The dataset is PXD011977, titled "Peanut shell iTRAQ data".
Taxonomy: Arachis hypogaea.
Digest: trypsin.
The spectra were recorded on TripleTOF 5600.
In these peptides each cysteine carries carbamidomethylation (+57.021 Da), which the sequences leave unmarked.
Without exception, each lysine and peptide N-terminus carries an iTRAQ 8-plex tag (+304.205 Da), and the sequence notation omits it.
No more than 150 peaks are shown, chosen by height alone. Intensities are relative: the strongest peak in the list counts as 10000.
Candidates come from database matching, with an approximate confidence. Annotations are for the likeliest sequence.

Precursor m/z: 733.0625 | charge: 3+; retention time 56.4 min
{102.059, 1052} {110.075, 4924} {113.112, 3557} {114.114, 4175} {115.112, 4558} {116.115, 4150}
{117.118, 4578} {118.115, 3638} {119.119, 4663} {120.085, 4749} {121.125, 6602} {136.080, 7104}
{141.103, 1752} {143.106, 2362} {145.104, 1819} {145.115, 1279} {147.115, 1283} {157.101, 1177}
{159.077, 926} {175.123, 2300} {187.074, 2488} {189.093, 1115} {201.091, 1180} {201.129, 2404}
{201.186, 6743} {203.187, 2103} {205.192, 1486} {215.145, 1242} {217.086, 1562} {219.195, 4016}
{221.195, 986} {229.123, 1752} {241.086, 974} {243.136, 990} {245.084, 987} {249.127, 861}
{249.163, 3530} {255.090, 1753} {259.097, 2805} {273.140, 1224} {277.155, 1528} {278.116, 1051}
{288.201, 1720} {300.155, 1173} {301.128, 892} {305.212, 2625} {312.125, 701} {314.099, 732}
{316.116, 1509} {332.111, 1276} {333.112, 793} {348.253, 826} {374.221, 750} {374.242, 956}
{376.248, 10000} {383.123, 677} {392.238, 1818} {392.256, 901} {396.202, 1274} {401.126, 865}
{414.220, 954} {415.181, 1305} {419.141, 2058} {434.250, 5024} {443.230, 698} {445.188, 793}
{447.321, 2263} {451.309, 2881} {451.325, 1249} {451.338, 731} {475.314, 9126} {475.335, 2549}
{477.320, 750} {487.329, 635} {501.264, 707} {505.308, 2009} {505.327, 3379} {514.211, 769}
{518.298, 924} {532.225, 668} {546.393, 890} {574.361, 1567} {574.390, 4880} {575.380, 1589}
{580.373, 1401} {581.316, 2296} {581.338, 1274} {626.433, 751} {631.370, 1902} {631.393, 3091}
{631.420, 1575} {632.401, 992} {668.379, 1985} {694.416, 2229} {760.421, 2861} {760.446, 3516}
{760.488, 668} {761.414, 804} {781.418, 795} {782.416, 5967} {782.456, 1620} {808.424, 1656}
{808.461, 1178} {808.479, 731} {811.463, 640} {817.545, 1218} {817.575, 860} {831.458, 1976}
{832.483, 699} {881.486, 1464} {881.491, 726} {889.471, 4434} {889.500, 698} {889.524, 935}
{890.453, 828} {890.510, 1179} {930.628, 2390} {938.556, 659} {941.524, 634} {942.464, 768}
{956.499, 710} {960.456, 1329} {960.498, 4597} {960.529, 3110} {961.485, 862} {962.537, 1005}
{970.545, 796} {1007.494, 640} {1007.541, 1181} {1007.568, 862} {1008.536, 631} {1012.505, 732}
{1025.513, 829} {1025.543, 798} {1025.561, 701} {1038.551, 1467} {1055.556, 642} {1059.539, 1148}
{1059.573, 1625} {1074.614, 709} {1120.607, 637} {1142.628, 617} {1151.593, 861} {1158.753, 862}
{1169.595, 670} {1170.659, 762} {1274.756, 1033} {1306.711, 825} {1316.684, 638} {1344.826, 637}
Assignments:
* 288.201 = y2
* 518.298 = y4
* 631.370 = y5
* 760.421 = y6
* 831.458 = y7
* 960.498 = y8
* 1059.573 = y9
* 1316.684 = y12
* 392.238 = b1
* 505.327 = b2
* 668.379 = b3
* 881.486 = b5
* 1025.561 = b7
* 501.264 = y4-17
* 1007.541 = b7-18
* 1120.607 = b8-18
* 305.212 = cleaved tag
* 113.112 = reporter
* 114.114 = reporter
* 115.112 = reporter
* 116.115 = reporter
* 117.118 = reporter
* 118.115 = reporter
* 119.119 = reporter
* 1008.536 = b7-18+i
Peptide call: SIYNVGSLVEAEITEIR (prob. 0.90)
PTMs: only the fixed ones | Elemental formula: C90[13C]7H161N24[15N]O32 | Precursor error: -13.1 ppm | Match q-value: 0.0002 | Measured neutral mass: 2196.166 Da